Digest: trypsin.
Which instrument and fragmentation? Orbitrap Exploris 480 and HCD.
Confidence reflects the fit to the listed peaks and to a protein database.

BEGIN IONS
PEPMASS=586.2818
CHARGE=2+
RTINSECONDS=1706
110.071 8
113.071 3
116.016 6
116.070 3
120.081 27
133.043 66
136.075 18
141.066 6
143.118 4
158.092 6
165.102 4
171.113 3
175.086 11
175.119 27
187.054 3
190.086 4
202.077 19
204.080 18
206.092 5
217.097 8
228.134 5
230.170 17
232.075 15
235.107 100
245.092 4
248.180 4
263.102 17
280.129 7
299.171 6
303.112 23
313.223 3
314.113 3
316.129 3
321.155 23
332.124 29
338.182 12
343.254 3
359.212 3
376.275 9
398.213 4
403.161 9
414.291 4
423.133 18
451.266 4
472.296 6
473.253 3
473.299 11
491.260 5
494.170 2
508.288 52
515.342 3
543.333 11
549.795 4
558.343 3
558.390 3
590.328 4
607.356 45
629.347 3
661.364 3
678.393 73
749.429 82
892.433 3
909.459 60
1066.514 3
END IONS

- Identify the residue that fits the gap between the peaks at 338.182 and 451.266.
  The residue mass of leucine or isoleucine (L/I) is 113.084, which matches the gap of 113.084.

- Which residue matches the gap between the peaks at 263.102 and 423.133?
  Here the gap is 160.031, a match for cysteine (C) with carbamidomethylation with its residue mass of 160.031.

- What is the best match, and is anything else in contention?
  DFC[+57.0215]AAVGIYR
Certainty: confident, 99%
Alternatives: none in contention

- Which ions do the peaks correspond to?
  * 120.081 = immonium F
* 133.043 = immonium C(cam)
* 136.075 = immonium Y
* 143.118 = internal AV-CO
* 158.092 = y1-NH3
* 171.113 = internal AV
* 175.119 = y1
* 204.080 = internal C[+57.0215]A-CO
* 228.134 = internal AVG
* 232.075 = internal C[+57.0215]A
* 235.107 = a2
* 245.092 = b2-H2O
* 263.102 = b2
* 299.171 = internal AAVG
* 303.112 = internal C[+57.0215]AA
* 321.155 = y2-NH3
* 338.182 = y2
* 423.133 = b3
* 451.266 = y3
* 491.260 = y4-NH3
* 494.170 = b4
* 508.288 = y4
* 590.328 = y5-NH3
* 607.356 = y5
* 661.364 = y6-NH3
* 678.393 = y6
* 749.429 = y7
* 892.433 = y8-NH3
* 909.459 = y8